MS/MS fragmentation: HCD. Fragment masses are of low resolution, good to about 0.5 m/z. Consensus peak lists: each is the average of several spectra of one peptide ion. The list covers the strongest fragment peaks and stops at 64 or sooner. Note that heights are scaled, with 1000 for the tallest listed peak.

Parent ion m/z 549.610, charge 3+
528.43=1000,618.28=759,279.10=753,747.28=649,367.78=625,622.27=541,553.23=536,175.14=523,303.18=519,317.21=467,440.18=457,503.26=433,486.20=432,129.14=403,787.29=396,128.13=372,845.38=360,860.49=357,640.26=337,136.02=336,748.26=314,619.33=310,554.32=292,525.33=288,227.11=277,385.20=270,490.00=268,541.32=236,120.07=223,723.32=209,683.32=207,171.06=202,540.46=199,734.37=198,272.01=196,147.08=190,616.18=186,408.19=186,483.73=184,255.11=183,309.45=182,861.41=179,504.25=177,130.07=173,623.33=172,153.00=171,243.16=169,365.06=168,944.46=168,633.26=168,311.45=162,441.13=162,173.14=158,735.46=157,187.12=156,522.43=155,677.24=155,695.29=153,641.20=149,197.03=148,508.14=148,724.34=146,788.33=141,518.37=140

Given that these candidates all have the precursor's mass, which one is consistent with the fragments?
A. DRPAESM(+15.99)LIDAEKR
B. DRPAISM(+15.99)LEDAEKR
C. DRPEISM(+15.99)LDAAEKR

Pick B, DRPAISM(+15.99)LEDAEKR.

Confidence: high
Peak identities:
* 175.14 = y1
* 303.18 = y2
* 503.26 = y4
* 618.28 = y5
* 747.28 = y6
* 860.49 = y7
* 272.01 = b2
* 440.18 = b4
* 553.23 = b5
* 640.26 = b6
* 787.29 = b7
* 255.11 = b2-NH3
* 622.27 = b6-H2O
* 385.20 = b7-H2O^2
* 441.13 = b4 iso1
* 619.33 = y5 iso1
* 623.33 = b6-H2O iso1
* 641.20 = b6 iso1
* 748.26 = y6 iso1
* 788.33 = b7 iso1
* 861.41 = y7 iso1